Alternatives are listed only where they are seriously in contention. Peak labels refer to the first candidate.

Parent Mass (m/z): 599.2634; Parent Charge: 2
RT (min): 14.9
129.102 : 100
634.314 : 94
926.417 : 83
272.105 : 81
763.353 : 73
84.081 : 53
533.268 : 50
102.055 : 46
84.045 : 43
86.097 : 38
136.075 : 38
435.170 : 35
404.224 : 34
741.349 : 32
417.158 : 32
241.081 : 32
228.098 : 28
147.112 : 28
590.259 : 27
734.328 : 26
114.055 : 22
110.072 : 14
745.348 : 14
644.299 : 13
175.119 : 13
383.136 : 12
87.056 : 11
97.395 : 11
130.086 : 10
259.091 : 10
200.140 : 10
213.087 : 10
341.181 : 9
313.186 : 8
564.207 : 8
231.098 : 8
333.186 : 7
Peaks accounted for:
  84.05 imm. E-H2O
  84.08 imm. K-NH3
  102.06 imm. E
  136.08 imm. Y
  175.12 y1
  213.09 int ET-H2O
  231.10 int ET
  272.11 b2
  333.19 y3
  404.22 y4
  417.16 b3-H2O
  435.17 b3
  533.27 y5
  564.21 b4
  590.26 p-H2O(2+)
  634.31 y6
  745.35 y7-H2O
  763.35 y7
  926.42 y8
Match: C(+39.99)KYETEASAR 75%
Neutral mass: 1196.512 Da

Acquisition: The sample analysed here came from Nezara viridula. Conditions of this sample: material: salivary glands; sex and stage: mature female; extract: soluble protein extract, trypsin digest. Digestion enzyme: trypsin. MS/MS acquired on Q Exactive Plus.